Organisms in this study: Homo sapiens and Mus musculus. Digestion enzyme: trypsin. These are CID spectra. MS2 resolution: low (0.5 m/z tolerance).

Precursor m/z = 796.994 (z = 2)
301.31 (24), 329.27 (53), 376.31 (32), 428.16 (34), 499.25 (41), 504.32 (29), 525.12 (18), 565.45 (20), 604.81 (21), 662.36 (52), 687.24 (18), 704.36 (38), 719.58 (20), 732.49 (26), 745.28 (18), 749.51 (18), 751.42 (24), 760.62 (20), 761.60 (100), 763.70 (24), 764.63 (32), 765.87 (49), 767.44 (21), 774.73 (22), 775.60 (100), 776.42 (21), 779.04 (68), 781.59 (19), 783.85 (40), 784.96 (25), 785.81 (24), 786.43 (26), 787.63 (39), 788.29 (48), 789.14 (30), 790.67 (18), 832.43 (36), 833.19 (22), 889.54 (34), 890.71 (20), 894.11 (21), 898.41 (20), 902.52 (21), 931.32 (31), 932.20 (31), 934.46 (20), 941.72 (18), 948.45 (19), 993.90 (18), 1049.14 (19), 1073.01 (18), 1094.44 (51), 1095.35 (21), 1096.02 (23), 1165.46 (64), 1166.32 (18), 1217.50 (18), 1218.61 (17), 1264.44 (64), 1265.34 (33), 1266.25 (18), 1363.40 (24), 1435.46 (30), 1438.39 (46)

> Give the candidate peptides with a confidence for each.
(tmt)-VVAYVQSLQK(tmt)
Match probability: 99%

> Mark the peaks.
a1 = 301.31, b1 = 329.27, y1 = 376.31, b2 = 428.16, b3 = 499.25, y2 = 504.32, b4 = 662.36, y4 = 704.36, b5 = 761.60, p-H2O^2 = 788.29, y5 = 832.43, b6 = 889.54, b6+i = 890.71, y6 = 931.32, a7 = 948.45, y7 = 1094.44, y7+i = 1095.35, y8 = 1165.46, y8+i = 1166.32, b9 = 1217.50, y9 = 1264.44, y9+i = 1265.34

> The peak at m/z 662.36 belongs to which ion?
The peak at m/z 662.36 is the ion b4, which here means the first 4 residues (VVAY), charge 1+.

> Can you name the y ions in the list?
y1, y2, y4, y5, y6, y7, y8 and y9.